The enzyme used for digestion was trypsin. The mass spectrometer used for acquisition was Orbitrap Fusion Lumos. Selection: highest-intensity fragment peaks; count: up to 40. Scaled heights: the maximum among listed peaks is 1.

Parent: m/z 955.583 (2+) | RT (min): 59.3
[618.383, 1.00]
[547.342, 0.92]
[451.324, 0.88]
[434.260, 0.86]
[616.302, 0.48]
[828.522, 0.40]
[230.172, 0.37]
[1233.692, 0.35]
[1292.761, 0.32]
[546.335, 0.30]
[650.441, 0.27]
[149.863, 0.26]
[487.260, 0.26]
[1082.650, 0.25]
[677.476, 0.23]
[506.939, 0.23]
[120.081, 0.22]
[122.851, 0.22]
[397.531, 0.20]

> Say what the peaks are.
451.32 is y1 +K[+304.2071], 1082.65 is y6, 434.26 is b1 +[+304.2071]-E, 547.34 is b2 +L, 618.38 is b3 +A, 828.52 is b5 +PL, 487.26 is internal-PLFE, 616.30 is internal-PLFEE, 120.08 is imm F

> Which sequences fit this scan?
[+304.2071]-ELAPLFEELIK[+304.2071], secure

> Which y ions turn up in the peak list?
y1 and y6.

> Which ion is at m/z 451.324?
The ion y1 gives the peak at m/z 451.324; it corresponds to the last residue (K), charge 1+.

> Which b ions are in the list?
b1, b2, b3 and b5.